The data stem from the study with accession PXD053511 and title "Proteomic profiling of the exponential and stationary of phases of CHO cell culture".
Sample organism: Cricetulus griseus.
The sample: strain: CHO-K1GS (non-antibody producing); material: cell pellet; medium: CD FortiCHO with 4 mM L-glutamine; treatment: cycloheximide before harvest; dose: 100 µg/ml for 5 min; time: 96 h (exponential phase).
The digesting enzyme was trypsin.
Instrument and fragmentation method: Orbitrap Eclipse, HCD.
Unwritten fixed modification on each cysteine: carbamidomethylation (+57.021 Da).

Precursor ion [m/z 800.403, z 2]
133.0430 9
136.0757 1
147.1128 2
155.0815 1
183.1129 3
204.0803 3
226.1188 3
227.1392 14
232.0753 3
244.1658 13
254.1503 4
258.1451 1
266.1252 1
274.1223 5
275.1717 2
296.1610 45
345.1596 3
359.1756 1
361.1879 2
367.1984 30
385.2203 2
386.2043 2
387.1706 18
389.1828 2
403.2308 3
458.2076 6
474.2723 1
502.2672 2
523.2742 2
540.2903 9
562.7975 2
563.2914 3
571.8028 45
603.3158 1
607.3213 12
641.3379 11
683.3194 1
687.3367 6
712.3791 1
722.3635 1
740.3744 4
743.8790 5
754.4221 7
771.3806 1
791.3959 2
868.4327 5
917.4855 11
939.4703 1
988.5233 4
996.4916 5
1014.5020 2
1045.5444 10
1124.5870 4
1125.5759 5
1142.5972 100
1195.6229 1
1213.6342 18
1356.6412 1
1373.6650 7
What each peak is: y1 (147.1128), y2 (275.1717), y3 (403.2308), y4 (540.2903), y5 (641.3379), y6 (754.4221), y7 (917.4855), y8 (988.5233), y9 (1045.5444), y9^2+ (523.2742), y10 (1142.5972), y10^2+ (571.8028), y11 (1213.6342), y11^2+ (607.3213), y12 (1373.6650), y12^2+ (687.3367), y13^2+ (743.8790), b2 (227.1392), b3 (387.1706), b4 (458.2076), b7 (683.3194), y2-NH3 (258.1451), y3-H2O (385.2203), y3-NH3 (386.2043), y10-H2O (1124.5870), y10-NH3 (1125.5759), y10-H2O^2+ (562.7975), y10-NH3^2+ (563.2914), y11-H2O (1195.6229), y12-NH3 (1356.6412), a3 (359.1756), prec-H2O^2+ (791.3959), int. PG (155.0815), int. CA-CO (204.0803), int. APG (226.1188), int. CA (232.0753), int. HQ (266.1252), int. LC (274.1223), int. LCA (345.1596), int. PGAY (389.1828), int. PGAYL (502.2672), int. PGAYLT (603.3158), immonium C(cam) (133.0430), immonium Y (136.0757)
Assignment: (+42.01)-ALCAPGAYLTHQQK (confidence 0.99)
Mods: acetylation on the N-terminus; Molecular formula: C70H110N20O21S; Theoretical neutral mass: 1598.7875 Da; Matched intensity: 75%; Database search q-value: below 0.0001; Observed mass: 1598.791 Da